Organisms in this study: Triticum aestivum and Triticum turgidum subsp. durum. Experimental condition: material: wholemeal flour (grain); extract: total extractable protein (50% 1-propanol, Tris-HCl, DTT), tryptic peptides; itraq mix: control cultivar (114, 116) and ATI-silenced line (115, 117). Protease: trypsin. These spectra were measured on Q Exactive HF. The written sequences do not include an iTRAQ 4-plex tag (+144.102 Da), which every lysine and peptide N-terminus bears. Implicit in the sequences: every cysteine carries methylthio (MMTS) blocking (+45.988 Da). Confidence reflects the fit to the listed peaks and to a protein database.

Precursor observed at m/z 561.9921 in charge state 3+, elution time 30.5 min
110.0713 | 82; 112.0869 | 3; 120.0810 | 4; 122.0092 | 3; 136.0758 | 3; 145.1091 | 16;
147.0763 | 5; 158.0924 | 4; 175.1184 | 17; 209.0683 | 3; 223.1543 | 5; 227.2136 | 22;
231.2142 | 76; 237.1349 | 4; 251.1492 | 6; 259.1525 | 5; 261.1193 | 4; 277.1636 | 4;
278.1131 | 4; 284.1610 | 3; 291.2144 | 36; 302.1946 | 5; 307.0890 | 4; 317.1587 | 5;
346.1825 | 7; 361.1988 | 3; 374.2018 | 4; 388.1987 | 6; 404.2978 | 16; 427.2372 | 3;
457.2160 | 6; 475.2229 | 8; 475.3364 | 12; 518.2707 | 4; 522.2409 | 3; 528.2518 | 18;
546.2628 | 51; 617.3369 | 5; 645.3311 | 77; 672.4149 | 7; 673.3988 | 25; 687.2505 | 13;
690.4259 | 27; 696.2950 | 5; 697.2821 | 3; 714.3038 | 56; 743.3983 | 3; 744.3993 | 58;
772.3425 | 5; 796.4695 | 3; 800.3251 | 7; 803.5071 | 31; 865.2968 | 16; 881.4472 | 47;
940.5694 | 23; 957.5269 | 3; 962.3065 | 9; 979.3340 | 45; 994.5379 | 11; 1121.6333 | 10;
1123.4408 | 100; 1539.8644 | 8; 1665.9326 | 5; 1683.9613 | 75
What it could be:
- GDASAVVHLQSAIK - almost certain, 99%
Mods: only the fixed ones
Molecular formula: C68[13C]6H126N20[15N]2O22
Error: -0.9 ppm
Matched intensity: 58%
Bonds covered: 11 of 13
Assigned peaks: 291.2144 is y1, 404.2978 is y2, 475.3364 is y3, 690.4259 is y5, 803.5071 is y6, 940.5694 is y7, 317.1587 is b2, 388.1987 is b3, 475.2229 is b4, 546.2628 is b5, 645.3311 is b6, 744.3993 is b7, 881.4472 is b8, 994.5379 is b9, 672.4149 is y5-H2O, 673.3988 is y5-NH3, 457.2160 is b4-H2O, 528.2518 is b5-H2O, 518.2707 is a5, 617.3369 is a6, 1683.9613 is precursor, 223.1543 is int HL-CO, 237.1349 is int VH, 251.1492 is int HL, 110.0713 is immonium H, 145.1091 is cleaved tag